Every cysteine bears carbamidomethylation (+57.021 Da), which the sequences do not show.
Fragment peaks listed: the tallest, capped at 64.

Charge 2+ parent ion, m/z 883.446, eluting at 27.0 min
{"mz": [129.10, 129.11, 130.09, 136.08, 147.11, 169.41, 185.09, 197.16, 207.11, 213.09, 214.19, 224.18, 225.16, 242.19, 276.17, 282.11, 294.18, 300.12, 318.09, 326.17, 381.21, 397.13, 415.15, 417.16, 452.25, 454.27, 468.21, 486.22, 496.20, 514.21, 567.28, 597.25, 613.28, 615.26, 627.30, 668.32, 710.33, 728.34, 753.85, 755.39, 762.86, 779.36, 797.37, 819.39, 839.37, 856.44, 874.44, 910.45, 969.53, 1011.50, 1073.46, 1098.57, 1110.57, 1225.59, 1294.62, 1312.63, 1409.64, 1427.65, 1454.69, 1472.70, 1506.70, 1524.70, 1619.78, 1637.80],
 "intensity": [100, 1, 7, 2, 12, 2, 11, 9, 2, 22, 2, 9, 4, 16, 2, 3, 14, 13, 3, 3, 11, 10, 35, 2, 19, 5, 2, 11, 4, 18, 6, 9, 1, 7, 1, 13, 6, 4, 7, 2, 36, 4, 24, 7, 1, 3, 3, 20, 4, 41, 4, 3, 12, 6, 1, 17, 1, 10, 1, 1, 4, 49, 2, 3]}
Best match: KLPDSDVTIETDASFK
Conf.: almost certain, 99%
Modifications: none | Calculated monoisotopic mass: 1764.8782 Da | Backbone bonds with an ion: 15 of 15 | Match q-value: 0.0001 | Source protein: Beta sliding clamp (dnaN, C7GCK5) | Taxon: Roseburia intestinalis
Interpreted peaks: 147.11 y1, 294.18 y2, 381.21 y3, 452.25 y4, 567.28 y5, 668.32 y6, 797.37 y7, 910.45 y8, 1011.50 y9, 1110.57 y10, 1225.59 y11, 1312.63 y12, 1427.65 y13, 1524.70 y14, 762.86 y14^2, 1637.80 y15, 819.39 y15^2, 242.19 b2, 454.27 b4, 755.39 b7, 856.44 b8, 969.53 b9, 1098.57 b10, 1472.70 b14, 1619.78 b15, 129.10 y1-H2O, 130.09 y1-NH3, 276.17 y2-H2O, 779.36 y7-H2O, 1294.62 y12-H2O, 1409.64 y13-H2O, 1506.70 y14-H2O, 753.85 y14-H2O^2, 224.18 b2-H2O, 225.16 b2-NH3, 1454.69 b14-H2O, 728.34 b14-NH3^2, 214.19 a2, 874.44 p-H2O^2, 185.09 int. PD-CO, 213.09 int. PD, 282.11 int. PDS-H2O, 300.12 int. PDS, 318.09 int. DSD, 326.17 int. LPD, 415.15 int. PDSD, 417.16 int. DSDV, 514.21 int. PDSDV, 615.26 int. PDSDVT

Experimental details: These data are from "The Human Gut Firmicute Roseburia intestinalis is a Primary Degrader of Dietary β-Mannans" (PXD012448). Sample species: Roseburia intestinalis L1-82. Recorded for this sample: strain: L1-82; genome: PRJNA30005; medium: YCFA with 0.5% glucose; time: mid-exponential phase. Cleavage enzyme: trypsin. Spectra from Q Exactive, fragmentation method HCD.